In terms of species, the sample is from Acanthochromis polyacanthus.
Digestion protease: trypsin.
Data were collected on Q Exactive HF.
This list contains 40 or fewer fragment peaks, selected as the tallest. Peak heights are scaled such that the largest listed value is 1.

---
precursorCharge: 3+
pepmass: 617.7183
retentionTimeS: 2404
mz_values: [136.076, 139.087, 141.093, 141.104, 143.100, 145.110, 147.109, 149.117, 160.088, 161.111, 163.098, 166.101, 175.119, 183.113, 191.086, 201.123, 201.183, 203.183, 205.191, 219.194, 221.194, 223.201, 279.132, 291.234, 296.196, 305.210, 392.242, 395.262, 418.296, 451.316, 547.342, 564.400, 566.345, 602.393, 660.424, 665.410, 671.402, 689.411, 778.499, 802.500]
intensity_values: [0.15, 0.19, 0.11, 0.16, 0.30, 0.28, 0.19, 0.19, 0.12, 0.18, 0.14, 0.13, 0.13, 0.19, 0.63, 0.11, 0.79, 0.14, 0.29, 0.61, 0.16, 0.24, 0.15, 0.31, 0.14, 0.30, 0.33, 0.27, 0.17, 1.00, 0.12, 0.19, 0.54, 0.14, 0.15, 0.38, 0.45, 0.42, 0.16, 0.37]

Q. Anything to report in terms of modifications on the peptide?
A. Yes; an iTRAQ 8-plex tag on the N-terminus and an iTRAQ 8-plex tag on K12.

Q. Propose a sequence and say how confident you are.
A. [+304.2054]-SPLSIVTALVDK[+304.2054] (prob. 99%)

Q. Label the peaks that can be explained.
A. y1 (451.32) | y2 (566.35) | y3 (665.41) | y4 (778.50) | b1 (392.24) | b3 (602.39) | b4 (689.41) | b5 (802.50) | b4-18 (671.40) | tag ion (305.21)

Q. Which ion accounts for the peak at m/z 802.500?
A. The signal at m/z 802.500 is annotated b5: the first 5 residues (SPLSI), charge 1+.

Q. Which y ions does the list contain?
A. y1, y2, y3 and y4.

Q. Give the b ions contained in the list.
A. b1, b3, b4 and b5.